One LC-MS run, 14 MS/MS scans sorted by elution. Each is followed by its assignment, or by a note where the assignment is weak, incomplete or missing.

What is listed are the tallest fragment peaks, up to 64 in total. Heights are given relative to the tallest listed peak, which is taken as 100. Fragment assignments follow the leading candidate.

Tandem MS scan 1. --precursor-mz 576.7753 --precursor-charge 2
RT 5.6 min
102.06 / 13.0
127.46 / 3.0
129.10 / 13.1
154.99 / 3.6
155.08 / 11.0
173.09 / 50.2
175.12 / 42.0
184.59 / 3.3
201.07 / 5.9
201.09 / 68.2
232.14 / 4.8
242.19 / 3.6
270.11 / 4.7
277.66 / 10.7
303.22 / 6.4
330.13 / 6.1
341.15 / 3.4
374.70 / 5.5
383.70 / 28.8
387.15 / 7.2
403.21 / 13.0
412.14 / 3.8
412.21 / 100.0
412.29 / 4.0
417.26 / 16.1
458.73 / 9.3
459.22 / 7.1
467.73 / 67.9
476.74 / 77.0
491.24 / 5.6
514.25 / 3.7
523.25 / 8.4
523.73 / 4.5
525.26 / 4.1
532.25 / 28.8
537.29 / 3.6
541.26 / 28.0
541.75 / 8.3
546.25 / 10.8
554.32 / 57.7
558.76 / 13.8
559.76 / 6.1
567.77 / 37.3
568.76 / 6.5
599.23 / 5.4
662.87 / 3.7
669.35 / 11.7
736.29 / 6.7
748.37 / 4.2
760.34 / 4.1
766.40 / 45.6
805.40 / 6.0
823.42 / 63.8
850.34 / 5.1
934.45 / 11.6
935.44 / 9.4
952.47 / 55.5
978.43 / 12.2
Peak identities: -
Matches: no peptide assigned

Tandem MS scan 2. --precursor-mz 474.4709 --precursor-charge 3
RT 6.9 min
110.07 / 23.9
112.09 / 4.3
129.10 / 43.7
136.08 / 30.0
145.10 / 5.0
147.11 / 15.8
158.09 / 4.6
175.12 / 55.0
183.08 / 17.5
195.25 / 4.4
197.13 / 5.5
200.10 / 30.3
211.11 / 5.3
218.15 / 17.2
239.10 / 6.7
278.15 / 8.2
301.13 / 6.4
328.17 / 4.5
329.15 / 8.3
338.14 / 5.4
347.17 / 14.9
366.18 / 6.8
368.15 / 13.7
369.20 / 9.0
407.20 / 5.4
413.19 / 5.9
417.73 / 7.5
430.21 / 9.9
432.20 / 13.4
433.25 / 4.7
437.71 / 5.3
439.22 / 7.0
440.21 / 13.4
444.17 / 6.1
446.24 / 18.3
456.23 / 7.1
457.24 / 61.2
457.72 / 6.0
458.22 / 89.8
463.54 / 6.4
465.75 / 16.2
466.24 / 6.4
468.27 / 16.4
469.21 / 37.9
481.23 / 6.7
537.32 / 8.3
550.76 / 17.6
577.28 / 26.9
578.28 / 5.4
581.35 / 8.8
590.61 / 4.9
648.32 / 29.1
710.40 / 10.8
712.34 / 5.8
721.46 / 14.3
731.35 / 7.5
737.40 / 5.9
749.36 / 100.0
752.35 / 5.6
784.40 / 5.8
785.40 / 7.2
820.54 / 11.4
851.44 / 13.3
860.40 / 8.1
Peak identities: -
Matches: no peptide assigned

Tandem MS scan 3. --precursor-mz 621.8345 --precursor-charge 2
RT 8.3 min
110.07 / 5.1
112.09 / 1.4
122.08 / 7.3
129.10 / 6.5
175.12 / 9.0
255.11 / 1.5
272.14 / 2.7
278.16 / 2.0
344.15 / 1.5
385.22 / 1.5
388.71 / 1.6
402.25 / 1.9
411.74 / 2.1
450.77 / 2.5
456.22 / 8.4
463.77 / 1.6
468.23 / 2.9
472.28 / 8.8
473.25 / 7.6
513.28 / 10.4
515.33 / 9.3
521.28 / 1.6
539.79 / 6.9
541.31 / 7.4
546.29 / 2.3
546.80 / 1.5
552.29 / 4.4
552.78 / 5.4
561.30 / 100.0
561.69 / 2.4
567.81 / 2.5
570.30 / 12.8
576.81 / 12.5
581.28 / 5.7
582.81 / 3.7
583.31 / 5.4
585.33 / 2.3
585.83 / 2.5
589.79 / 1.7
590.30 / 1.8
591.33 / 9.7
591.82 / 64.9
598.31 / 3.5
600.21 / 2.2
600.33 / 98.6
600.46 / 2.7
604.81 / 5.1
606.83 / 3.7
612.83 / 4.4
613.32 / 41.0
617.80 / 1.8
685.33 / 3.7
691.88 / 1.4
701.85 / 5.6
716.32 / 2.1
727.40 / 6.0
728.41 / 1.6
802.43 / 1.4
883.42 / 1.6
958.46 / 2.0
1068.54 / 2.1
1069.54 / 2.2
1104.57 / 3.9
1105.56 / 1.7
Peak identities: -
Matches: unknown

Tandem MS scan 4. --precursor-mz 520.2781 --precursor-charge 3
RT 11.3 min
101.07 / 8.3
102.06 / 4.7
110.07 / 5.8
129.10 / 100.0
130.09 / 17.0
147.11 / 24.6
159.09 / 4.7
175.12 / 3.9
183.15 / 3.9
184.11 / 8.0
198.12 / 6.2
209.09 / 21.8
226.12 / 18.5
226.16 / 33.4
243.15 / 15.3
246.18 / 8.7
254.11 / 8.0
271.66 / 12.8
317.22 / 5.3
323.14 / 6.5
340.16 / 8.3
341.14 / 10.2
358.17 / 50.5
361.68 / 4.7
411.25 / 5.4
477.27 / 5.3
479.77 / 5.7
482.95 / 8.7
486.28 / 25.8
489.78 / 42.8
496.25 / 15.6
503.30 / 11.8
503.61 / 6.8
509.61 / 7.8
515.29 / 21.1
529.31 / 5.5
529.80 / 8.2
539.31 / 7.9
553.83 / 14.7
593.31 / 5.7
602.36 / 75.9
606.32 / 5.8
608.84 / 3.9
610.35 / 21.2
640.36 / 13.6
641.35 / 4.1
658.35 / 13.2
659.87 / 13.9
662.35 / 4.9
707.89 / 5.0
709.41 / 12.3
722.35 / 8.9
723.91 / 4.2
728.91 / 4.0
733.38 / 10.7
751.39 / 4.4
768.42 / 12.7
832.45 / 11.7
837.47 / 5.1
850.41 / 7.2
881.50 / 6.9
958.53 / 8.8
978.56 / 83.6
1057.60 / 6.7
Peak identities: -
Matches: none found
Some peaks fit a peptide that may have been co-isolated: NKDPKPLQHWAVK [z=3] - 147.11 -> y1 | 243.15 -> b2 | 246.18 -> y2 | 317.22 -> y3 | 358.17 -> b3 | 503.30 -> y4 | 640.36 -> y5 | 768.42 -> y6 | 881.50 -> y7 | 978.56 -> y8

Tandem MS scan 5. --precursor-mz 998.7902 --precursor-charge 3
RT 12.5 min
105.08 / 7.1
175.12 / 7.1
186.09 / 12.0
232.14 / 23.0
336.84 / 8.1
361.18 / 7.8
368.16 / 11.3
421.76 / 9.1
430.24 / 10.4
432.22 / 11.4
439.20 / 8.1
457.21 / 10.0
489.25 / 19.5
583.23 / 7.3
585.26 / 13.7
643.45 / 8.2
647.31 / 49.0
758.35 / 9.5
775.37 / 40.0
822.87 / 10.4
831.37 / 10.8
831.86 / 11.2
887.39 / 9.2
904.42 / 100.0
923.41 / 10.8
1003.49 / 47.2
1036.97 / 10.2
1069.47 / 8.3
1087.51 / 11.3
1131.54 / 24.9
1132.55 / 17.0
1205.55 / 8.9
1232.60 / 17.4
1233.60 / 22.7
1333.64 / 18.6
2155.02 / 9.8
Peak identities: -
Matches: no reliable match
Some peaks fit a peptide that may have been co-isolated: EAGQAQMNKGAGTSAEETTQVEQGTGAEGR [z=3] - 232.14 -> y2 | 361.18 -> y3 | 457.21 -> b5 | 585.26 -> b6 | 647.31 -> y7 | 775.37 -> y8 | 904.42 -> y9 | 1131.54 -> y11 | 1333.64 -> y13

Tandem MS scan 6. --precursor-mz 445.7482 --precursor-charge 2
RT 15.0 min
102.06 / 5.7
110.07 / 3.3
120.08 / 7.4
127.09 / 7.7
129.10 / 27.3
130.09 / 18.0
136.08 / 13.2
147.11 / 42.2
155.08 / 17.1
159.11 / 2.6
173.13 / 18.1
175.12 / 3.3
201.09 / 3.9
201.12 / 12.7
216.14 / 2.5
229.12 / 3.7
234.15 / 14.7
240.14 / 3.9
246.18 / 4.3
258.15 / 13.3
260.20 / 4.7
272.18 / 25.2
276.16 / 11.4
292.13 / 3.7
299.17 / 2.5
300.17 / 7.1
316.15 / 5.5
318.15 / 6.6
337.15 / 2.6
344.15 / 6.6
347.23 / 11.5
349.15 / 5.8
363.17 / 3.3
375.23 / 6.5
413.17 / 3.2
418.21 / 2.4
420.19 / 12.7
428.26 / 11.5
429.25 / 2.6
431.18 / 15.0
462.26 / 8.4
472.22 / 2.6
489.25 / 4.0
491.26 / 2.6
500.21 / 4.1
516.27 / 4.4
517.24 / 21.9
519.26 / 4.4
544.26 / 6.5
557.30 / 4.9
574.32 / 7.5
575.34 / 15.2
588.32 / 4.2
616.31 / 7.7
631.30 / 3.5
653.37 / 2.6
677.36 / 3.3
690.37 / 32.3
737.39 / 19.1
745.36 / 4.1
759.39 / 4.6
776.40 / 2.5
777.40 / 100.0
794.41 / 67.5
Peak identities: 147.11 -> y1 +K | 234.15 -> y2 +S | 347.23 -> y3 +L | 462.26 -> y4 +D | 575.34 -> y5 +L | 690.37 -> y6 +D | 777.40 -> y7 +S | 201.12 -> b2 +IS | 316.15 -> b3 +D | 544.26 -> b5 +LD | 129.10 -> y1-H2O | 130.09 -> y1-NH3 | 216.14 -> y2-H2O | 759.39 -> y7-H2O | 173.13 -> a2 | 516.27 -> a5 | 229.12 -> int(DL) | 344.15 -> int(DLD) | 431.18 -> int(SDLD)
Matches:
- ISDLDLSK (very high, 98%)
Modifications: none; Elemental formula: C38H67N9O15; Protein match: Aminomethyltransferase (gcvT, A0A8S0WQU4); Protein positions: 161-168; Organism: Acididesulfobacillus acetoxydans

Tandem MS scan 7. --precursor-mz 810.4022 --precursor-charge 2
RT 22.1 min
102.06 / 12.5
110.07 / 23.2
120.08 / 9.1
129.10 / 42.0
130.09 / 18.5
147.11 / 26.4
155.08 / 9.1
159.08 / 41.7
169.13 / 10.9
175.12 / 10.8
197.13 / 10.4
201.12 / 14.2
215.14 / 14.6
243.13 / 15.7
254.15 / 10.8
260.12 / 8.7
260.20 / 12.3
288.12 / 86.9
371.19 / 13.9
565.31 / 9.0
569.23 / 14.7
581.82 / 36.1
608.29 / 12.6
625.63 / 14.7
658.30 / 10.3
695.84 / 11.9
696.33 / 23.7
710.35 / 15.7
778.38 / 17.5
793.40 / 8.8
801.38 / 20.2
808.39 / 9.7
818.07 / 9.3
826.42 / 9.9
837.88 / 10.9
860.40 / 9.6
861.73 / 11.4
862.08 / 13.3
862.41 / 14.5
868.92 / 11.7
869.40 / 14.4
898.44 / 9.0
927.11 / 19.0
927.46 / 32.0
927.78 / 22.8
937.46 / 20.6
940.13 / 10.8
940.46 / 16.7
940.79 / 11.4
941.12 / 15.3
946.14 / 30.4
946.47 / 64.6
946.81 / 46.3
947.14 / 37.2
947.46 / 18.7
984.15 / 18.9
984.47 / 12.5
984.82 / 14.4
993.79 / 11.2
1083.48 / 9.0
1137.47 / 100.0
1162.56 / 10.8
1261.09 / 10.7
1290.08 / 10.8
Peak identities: -
Matches: no confident match

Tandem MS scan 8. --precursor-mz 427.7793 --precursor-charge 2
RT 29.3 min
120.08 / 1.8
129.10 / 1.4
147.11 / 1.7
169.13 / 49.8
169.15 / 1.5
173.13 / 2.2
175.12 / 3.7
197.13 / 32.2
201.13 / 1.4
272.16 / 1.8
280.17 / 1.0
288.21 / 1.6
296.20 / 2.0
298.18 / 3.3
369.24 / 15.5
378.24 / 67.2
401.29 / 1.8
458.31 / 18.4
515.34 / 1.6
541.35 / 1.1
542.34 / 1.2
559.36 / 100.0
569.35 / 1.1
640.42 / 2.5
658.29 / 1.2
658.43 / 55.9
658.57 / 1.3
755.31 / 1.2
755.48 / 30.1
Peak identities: 147.11 -> y1 +K | 658.43 -> y5 | 755.48 -> y6 +P | 378.24 -> y6(2+) | 197.13 -> b2 +VP | 129.10 -> y1-H2O | 169.13 -> a2
Matches:
- VPLWLVK (very low, 35%)

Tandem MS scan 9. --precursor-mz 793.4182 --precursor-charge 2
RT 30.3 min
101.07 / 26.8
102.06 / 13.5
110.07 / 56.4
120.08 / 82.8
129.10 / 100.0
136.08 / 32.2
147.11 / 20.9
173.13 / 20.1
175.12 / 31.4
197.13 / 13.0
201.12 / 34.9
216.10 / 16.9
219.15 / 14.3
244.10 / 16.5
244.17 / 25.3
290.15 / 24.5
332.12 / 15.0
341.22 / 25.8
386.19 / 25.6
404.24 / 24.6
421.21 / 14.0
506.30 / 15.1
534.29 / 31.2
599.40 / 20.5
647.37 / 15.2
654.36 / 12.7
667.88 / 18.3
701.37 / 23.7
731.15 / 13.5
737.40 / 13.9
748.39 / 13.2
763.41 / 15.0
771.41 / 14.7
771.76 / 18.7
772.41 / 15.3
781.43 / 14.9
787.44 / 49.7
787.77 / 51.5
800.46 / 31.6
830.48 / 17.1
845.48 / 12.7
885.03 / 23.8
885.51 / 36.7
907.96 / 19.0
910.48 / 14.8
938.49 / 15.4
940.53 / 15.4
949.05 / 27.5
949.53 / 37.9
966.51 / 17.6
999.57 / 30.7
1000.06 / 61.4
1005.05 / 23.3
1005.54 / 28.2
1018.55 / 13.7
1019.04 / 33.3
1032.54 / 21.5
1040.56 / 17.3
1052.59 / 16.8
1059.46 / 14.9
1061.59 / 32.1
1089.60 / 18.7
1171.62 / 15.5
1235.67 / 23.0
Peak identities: -
Matches: not identified

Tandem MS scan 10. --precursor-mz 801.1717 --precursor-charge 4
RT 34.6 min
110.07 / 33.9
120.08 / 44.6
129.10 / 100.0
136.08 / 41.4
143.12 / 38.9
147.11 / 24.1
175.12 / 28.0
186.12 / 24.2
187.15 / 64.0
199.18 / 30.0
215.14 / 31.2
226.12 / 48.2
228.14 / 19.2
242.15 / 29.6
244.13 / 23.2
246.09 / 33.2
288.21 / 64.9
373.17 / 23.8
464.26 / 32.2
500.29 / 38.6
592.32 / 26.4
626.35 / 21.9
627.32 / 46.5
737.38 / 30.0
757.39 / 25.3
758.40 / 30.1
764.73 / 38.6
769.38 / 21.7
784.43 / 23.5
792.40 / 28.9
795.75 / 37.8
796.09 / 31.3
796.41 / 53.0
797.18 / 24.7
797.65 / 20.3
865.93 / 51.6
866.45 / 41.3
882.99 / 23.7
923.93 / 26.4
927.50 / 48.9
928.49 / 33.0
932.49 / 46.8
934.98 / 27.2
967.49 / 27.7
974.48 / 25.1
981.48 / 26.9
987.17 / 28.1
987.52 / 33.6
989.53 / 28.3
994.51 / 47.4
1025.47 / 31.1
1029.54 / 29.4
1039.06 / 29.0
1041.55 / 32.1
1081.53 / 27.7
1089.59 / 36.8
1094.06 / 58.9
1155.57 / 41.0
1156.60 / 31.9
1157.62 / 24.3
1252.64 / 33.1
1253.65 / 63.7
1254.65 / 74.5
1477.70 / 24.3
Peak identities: 175.12 -> y1 +R | 288.21 -> y2 +I | 500.29 -> y4 +PD | 927.50 -> y8 | 464.26 -> y8(2+) | 1041.55 -> y9 +N | 1155.57 -> y10 +N | 1029.54 -> y27(3+) | 244.13 -> b2 +DK | 373.17 -> b3 +E | 967.49 -> b17(2+) | 226.12 -> b2-H2O | 1254.65 -> b11-H2O | 120.08 -> imm. F
Matches:
- DKELDFSRIPAAEFVNTINNPAMKPDIR (high, 90%)
Modifications: none; Elemental formula: C141H225N39O44S; Protein match: Periplasmic oligopeptide-binding protein (DEACI_1014, A0A8S0WWL1); Protein positions: 287-314; Organism: Acididesulfobacillus acetoxydans

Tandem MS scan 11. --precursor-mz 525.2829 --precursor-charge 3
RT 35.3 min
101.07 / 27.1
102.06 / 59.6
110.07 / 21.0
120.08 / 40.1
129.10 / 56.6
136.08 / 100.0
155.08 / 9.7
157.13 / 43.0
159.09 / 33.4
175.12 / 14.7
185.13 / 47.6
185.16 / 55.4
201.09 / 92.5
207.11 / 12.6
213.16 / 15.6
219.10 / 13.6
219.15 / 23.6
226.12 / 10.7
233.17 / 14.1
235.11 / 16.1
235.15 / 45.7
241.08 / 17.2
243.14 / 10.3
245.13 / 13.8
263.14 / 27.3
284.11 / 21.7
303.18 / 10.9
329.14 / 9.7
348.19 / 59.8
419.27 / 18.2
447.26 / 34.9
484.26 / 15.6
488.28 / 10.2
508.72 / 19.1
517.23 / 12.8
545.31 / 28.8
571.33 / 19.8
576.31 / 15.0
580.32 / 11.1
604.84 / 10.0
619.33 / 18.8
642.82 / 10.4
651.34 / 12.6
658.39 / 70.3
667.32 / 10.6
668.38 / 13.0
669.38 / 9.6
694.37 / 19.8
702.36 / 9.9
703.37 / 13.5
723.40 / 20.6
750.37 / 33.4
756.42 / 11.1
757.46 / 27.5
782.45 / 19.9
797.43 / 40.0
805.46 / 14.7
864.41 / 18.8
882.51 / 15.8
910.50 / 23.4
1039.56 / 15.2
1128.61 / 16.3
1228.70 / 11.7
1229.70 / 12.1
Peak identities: -
Matches: unknown

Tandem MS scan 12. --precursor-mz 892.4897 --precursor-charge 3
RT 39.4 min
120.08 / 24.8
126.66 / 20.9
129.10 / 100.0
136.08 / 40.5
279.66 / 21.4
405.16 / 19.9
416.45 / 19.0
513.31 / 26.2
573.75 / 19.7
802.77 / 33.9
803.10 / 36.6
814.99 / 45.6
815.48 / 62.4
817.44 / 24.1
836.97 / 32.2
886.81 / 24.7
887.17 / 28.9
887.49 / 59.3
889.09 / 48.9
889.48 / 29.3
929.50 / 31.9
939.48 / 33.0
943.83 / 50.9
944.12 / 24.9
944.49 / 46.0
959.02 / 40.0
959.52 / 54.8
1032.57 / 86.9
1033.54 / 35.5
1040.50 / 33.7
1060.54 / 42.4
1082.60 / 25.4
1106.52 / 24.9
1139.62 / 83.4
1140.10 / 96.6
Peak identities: -
Matches: no peptide assigned

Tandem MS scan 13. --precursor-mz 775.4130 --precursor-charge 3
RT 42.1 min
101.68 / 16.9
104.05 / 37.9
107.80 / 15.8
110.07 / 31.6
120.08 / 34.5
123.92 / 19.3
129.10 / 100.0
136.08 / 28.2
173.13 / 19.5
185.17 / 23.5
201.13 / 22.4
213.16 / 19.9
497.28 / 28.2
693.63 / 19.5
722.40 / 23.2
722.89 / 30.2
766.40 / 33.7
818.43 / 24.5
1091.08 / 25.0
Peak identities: -
Matches: unknown

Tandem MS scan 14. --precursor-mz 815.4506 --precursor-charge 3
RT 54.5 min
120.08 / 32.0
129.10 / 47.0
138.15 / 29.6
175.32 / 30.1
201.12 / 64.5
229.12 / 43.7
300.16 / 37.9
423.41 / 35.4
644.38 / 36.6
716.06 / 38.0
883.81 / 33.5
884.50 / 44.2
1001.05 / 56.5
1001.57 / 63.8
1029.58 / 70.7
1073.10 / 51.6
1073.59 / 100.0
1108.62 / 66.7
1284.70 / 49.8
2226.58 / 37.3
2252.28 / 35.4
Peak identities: 1029.58 -> y19(2+) | 1073.10 -> y20(2+) +S | 1108.62 -> y21(2+) +A | 229.12 -> b2 +DL | 300.16 -> b3 +A | 201.12 -> a2 | 120.08 -> imm. F | 1073.59 -> y20(2+) isotope
Matches:
- DLASGPDFSALLREADKISGLLR (low, 60%)

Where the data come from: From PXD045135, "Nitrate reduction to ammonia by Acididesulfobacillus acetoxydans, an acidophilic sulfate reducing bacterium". Taxonomy: Acididesulfobacillus acetoxydans. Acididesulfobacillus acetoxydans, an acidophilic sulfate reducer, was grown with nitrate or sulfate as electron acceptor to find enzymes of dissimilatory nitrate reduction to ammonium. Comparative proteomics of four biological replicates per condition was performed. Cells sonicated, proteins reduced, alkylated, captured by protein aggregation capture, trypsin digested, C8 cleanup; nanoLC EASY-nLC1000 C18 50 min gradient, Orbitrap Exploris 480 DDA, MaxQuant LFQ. Conditions of this sample: strain: DSM 29876; material: cells; medium: anoxic basal medium with glycerol and yeast extract; time: mid-exponential phase; treatment: nitrate as electron acceptor (20 mM nitrate). The protease here was trypsin. MS2 spectra: HCD, acquired on Orbitrap Exploris 480.